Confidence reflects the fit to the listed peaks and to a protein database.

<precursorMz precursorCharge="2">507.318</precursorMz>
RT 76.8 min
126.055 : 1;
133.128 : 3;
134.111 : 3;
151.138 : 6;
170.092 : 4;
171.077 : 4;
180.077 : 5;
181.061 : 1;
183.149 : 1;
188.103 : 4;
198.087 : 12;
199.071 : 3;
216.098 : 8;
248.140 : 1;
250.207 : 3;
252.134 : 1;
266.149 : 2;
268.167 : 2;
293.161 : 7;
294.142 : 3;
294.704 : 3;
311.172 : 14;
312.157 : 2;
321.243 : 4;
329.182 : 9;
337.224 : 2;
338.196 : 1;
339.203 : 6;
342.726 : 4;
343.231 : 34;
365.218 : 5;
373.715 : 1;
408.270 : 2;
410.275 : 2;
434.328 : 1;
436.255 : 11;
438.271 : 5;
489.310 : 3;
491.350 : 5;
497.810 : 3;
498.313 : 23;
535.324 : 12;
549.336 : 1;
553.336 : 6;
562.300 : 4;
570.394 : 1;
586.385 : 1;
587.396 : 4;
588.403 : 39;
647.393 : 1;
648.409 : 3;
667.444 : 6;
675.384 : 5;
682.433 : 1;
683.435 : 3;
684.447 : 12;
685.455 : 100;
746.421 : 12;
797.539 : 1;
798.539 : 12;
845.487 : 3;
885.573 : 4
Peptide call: QSLPPGLAVK[Label:2H(4)]
Estimated confidence: near certain
Other possibilities: none found
Calculated mass: 1012.6219 Da
Intensity explained: 80%
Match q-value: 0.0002
Source protein: Large ribosomal subunit protein eL38 (RPL38, P63173)
Protein positions: 58-67
Species: Homo sapiens
Neutral mass: 1012.621 Da
Stretches of unproven order: none
Peak annotations: 133.13 is y1-H2O, 134.11 is y1-NH3, 151.14 is y1, 188.10 is a2, 198.09 is b2-H2O, 199.07 is b2-NH3, 216.10 is b2, 250.21 is y2, 252.13 is internal PPG, 268.17 is internal PGL, 294.70 is y6^2, 311.17 is b3-H2O, 312.16 is b3-NH3, 321.24 is y3, 329.18 is b3, 339.20 is internal PGLA, 343.23 is y7^2, 365.22 is internal LPPG, 434.33 is y4, 436.26 is internal PPGLA, 438.27 is internal PGLAV, 491.35 is y5, 498.31 is parent-H2O^2, 535.32 is internal PPGLAV, 562.30 is b6-H2O, 588.40 is y6, 675.38 is b7-H2O, 685.46 is y7, 746.42 is b8-H2O, 798.54 is y8, 845.49 is b9-H2O, 885.57 is y9

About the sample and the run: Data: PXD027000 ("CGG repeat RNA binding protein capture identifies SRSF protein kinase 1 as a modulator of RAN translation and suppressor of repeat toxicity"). Origin (species): Homo sapiens. The sample: strain: HEK293T; material: cells; extract: FLAG pull-down of PP7-tagged RNA. Proteins were digested with trypsin. The fragmentation method was HCD, and the measurements were made on Orbitrap Fusion.